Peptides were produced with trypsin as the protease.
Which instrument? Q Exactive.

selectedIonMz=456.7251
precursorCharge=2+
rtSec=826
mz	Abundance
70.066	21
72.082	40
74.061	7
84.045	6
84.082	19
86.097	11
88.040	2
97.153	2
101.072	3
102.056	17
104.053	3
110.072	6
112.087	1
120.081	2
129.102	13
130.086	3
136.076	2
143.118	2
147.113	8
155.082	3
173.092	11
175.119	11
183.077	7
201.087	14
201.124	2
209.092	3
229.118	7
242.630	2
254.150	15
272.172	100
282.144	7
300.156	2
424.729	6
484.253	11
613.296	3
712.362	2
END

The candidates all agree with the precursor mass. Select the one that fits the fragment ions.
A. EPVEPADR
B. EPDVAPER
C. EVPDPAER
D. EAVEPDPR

The answer is D, EAVEPDPR.

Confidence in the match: 0.99
Peak labels:
175.119	y1
272.172	y2
484.253	y4
242.630	y4++
613.296	y5
712.362	y6
201.087	b2
300.156	b3
183.077	b2-H2O
282.144	b3-H2O
102.056	a1
173.092	a2
201.124	internal VE-CO
229.118	internal VE
70.066	imm. P
72.082	imm. V
84.045	imm. E-H2O
88.040	imm. D
112.087	imm. R-NH3